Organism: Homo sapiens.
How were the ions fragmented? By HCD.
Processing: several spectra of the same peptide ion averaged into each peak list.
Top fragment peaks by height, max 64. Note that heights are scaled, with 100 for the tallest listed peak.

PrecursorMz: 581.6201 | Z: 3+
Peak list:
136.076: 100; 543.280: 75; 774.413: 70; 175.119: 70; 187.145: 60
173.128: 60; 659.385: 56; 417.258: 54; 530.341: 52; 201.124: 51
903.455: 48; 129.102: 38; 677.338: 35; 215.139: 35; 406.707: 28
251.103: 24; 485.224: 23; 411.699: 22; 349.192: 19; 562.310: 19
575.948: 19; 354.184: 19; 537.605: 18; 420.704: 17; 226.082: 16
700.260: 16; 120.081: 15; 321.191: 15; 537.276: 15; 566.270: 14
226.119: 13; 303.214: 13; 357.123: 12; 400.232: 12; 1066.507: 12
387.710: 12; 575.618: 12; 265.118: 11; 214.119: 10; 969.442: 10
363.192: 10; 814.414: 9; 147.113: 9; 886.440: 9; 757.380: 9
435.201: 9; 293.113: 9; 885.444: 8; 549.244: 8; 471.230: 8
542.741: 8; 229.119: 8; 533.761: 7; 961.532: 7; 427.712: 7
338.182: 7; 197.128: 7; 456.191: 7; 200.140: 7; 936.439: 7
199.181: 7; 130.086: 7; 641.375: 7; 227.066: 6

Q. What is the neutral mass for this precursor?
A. Result 1741.838 Da; calc: (m/z − 1.00728) × 3.

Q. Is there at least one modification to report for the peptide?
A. Negative.

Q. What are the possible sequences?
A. DYRNKYEDEINKR, almost certain, 99%

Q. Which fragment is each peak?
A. y1 at 175.119; y2 at 303.214; y3 at 417.258; y4 at 530.341; y5 at 659.385; y6 at 774.413; y6(2+) at 387.710; y7 at 903.455; y8(2+) at 533.761; y12(2+) at 814.414; y12(3+) at 543.280; b3 at 435.201; b4 at 549.244; b5 at 677.338; b6(2+) at 420.704; b7 at 969.442; b7(2+) at 485.224; b8(2+) at 542.741; y3-NH3 at 400.232; y5-H2O at 641.375; y5-H2O(2+) at 321.191; y6-NH3 at 757.380; y7-H2O at 885.444; b6-H2O(2+) at 411.699; a2 at 251.103; prec-H2O(3+) at 575.618; prec-NH3(3+) at 575.948; int(YE-CO) at 265.118; int(YE) at 293.113; int(YRNK) at 562.310; immonium Y at 136.076; y7-H2O 13C at 886.440